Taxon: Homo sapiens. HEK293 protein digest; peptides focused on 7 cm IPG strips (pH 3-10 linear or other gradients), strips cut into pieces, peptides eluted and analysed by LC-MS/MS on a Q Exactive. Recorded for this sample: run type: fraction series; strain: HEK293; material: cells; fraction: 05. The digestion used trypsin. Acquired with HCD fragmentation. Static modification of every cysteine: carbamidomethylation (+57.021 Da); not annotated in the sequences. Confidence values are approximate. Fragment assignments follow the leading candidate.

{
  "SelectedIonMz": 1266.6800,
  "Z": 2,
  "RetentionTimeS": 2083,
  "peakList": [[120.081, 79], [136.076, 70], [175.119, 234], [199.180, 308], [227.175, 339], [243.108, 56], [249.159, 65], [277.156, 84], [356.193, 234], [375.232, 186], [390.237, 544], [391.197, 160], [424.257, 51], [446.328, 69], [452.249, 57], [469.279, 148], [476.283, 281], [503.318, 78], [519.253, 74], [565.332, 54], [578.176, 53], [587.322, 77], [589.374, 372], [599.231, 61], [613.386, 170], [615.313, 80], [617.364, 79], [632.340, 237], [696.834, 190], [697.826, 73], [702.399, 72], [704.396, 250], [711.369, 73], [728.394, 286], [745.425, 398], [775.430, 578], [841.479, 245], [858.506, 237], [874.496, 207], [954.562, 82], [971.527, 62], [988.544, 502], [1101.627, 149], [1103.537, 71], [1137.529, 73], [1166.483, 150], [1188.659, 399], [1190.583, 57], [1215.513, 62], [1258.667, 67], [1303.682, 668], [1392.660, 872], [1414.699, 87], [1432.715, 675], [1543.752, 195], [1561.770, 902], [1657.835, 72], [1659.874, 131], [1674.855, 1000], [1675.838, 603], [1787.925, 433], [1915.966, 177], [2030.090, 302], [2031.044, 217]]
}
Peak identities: y1 +R 175.119, y3 +SL 375.232, y4 +T 476.283, y5 +L 589.374, y6 +D 704.396, y7 +A 775.430, y8 +V 874.496, y9 +N 988.544, y10 +L 1101.627, y11 +S 1188.659, y12 +D 1303.682, y13 +E 1432.715, y14 +Q[Deamidated] 1561.770, y15 +L 1674.855, y16 +L 1787.925, y17 +Q 1915.966, b2 +II 227.175, b3 +Y 390.237, b4 +L 503.318, b5 +N 617.364, b6 +Q 745.425, b7 +L 858.506, y9-NH3 971.527, y14-H2O 1543.752, y15-NH3 1657.835, b6-NH3 728.394, b7-NH3 841.479, b8-NH3 954.562, b12-NH3 1414.699, a2 199.180, internal-NQ 243.108, internal-IY-CO 249.159, internal-IY 277.156, internal-LNQ 356.193, internal-YLN 391.197, internal-LNQL 469.279, internal-YLNQ 519.253, immonium Y 136.076
Top candidate: IIYLNQLLQ[Deamidated]EDSLNVADLTSLR
Estimated confidence: 0.99
Molecular formula: C112H186N28O38 | Calculated monoisotopic mass: 2531.3483 Da | Mass error: -1.1 ppm | Taxon: Homo sapiens | Measured neutral mass: 2531.345 Da | Residues whose order the peaks leave open: S20-L21